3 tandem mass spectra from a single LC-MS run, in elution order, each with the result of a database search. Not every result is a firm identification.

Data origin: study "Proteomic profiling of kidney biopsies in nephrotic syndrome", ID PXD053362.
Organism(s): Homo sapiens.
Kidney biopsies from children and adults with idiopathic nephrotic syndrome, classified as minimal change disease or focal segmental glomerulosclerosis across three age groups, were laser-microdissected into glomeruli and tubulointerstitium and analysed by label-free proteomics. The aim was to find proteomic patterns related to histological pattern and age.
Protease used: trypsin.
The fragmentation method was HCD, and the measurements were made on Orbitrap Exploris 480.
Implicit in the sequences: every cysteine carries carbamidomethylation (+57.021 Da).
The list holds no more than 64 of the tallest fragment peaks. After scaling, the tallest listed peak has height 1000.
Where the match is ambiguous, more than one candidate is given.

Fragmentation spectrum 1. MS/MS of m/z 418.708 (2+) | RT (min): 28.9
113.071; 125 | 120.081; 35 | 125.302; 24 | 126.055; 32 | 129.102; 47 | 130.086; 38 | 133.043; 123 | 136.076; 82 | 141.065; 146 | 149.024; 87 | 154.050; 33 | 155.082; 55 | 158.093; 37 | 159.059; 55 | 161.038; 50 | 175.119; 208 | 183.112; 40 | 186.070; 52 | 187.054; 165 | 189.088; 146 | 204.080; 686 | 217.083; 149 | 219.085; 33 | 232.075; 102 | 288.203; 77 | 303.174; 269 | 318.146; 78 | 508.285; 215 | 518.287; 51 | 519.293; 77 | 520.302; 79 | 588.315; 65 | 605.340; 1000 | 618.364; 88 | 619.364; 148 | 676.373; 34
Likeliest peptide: CAPGYLR
Estimated confidence: 0.99
Modifications: only the fixed ones
Elemental formula: C36H57N11O10S
Calculated monoisotopic mass: 835.4011 Da
Backbone bonds with an ion: 5 of 6
Fragment assignments:
175.119 y1
288.203 y2
508.285 y4
605.340 y5
303.174 y5++
676.373 y6
232.075 b2
158.093 y1-NH3
588.315 y5-NH3
133.043 a1
204.080 a2
155.082 internal-PG
318.146 internal-PGY
136.076 immonium Y

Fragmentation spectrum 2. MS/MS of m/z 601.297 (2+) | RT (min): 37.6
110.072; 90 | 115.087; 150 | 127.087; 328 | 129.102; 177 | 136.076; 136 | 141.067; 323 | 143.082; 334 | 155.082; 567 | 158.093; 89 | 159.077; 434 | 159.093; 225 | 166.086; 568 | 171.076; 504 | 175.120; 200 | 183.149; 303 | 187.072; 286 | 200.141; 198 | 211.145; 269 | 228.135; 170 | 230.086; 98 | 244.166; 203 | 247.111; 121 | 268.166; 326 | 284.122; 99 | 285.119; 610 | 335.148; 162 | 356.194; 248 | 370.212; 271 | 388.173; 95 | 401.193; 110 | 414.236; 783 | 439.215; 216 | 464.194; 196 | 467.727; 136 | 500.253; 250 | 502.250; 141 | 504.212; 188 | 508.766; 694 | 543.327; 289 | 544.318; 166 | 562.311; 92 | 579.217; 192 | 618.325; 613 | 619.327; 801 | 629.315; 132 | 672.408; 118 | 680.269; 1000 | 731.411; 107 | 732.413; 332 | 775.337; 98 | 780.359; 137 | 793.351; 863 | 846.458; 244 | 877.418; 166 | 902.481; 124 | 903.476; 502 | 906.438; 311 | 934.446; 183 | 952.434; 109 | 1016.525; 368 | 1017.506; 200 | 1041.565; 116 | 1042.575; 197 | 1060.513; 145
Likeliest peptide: unidentified

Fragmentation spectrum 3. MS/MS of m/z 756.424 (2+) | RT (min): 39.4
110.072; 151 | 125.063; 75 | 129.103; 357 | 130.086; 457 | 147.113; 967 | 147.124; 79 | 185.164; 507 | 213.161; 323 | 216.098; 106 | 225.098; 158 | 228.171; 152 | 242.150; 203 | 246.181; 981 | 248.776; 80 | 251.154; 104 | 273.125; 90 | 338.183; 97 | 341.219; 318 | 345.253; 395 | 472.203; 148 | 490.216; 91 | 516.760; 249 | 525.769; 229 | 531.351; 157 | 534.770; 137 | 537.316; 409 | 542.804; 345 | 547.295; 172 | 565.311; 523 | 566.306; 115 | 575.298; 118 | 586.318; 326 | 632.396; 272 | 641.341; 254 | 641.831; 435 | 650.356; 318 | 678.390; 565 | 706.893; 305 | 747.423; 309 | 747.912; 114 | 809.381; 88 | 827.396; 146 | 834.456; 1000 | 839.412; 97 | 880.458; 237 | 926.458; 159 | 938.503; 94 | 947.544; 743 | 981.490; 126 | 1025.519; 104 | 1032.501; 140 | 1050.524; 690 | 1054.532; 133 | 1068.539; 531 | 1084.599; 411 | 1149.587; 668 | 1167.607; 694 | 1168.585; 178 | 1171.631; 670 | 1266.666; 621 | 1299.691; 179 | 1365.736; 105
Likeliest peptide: VLQSHISDTSVVVK
Estimated confidence: 0.99
Modifications: none
Elemental formula: C66H114N18O22
Calculated monoisotopic mass: 1510.8355 Da
Backbone bonds with an ion: 13 of 13
Fragment assignments:
147.113 y1
246.181 y2
345.253 y3
531.351 y5
632.396 y6
747.423 y7
834.456 y8
947.544 y9
1084.599 y10
542.804 y10++
1171.631 y11
586.318 y11++
1299.691 y12
650.356 y12++
706.893 y13++
213.161 b2
341.219 b3
565.311 b5
678.390 b6
880.458 b8
981.490 b9
1068.539 b10
534.770 b10++
1167.607 b11
1266.666 b12
1365.736 b13
129.103 y1-H2O
130.086 y1-NH3
228.171 y2-H2O
641.341 y12-H2O++
641.831 y12-NH3++
547.295 b5-H2O
1050.524 b10-H2O
525.769 b10-H2O++
1149.587 b11-H2O
575.298 b11-H2O++
185.164 a2
537.316 a5
747.912 precursor-NH3++
216.098 internal-QS
225.098 internal-SH
242.150 internal-LQ
338.183 internal-SHI
110.072 immonium H